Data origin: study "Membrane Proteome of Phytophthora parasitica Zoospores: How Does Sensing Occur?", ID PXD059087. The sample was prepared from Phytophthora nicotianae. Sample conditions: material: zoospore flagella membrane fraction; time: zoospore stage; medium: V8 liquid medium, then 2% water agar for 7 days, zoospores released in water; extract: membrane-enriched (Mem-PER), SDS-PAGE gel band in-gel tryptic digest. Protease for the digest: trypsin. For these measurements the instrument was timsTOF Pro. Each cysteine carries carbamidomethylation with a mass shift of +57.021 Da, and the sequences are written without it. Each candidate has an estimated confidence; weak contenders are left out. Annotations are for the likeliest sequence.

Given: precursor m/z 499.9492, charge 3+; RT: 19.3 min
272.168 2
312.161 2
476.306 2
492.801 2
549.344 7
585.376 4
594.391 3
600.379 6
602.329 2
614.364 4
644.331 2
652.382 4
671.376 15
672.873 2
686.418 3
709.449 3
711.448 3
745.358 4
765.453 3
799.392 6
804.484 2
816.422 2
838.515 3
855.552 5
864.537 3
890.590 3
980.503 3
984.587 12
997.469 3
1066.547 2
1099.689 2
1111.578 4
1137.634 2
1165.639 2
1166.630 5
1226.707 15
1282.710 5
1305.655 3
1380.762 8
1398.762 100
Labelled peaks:
  600.379 y6
  855.552 y8 +VR
  984.587 y9 +E
  492.801 y9^2+
  549.344 y10^2+ +I
  1226.707 y11 +E
  671.376 y12^2+ +D
  1398.762 y13 +G
  1165.639 b11
  838.515 y8-17
  1380.762 y13-18
  1137.634 a11
ID: VGDEIEVRPGIVSK (confidence 99%)
Mods: none
Calculated mass: 1496.8199 Da
Precursor error: +3.9 ppm
Explained intensity: 67%
Species: Phytophthora nicotianae
Observed mass: 1496.826 Da
Stretches of unproven order: V7-R8, P9-I11, V12-K14